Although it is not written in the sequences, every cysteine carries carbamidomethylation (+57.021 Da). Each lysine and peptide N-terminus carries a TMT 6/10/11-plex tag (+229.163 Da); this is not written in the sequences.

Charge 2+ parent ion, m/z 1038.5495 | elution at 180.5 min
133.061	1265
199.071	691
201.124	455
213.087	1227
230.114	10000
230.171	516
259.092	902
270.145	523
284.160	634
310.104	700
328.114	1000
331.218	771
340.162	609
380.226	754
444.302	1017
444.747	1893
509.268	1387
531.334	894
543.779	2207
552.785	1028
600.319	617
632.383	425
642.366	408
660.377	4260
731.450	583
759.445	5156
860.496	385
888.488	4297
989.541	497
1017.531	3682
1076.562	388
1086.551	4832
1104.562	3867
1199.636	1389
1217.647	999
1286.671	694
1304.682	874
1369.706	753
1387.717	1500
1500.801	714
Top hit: TLSEVEESISTLISQPN
Conf.: near certain, 99%
PTMs: only the fixed ones
Molecular formula: C86[13C]4H151N20[15N]O34
Calculated monoisotopic mass: 2075.0837 Da
Share of listed intensity explained: 81%
From protein: COMM domain-containing protein 1 (COMMD1, Q8N668)
Protein positions: 174-190
Neutral mass: 2075.084 Da
Fragment matches: 133.061 (y(1)), 201.124 (LS internal), 213.087 (y(2)-NH3), 230.114 (y(2)), 230.171 (tag ion), 259.092 (EE internal), 331.218 (b(1)), 340.162 (y(3)-H2O), 444.302 (b(2)), 531.334 (b(3)), 632.383 (a(4)), 642.366 (b(4)-H2O), 660.377 (b(4)), 731.450 (a(5)), 759.445 (b(5)), 860.496 (a(6)), 888.488 (b(6)), 989.541 (a(7)), 1017.531 (b(7)), 1076.562 (a(8)), 1086.551 (b(8)-H2O), 1104.562 (b(8)), 1199.636 (b(9)-H2O), 1217.647 (b(9)), 1286.671 (b(10)-H2O), 1304.682 (b(10)), 1387.717 (b(11)-H2O), 1500.801 (b(12)-H2O)

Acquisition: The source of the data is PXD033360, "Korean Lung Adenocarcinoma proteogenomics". Species of origin: Homo sapiens. Sample conditions: material: lung tissue; clinical group: never-smoker lung adenocarcinoma without EGFR or ALK alteration; extract: tryptic peptides, high-pH reversed-phase fraction, global proteome; fraction: 16. Proteins were digested with trypsin. For these measurements the instrument was Q Exactive and fragmentation was done by HCD.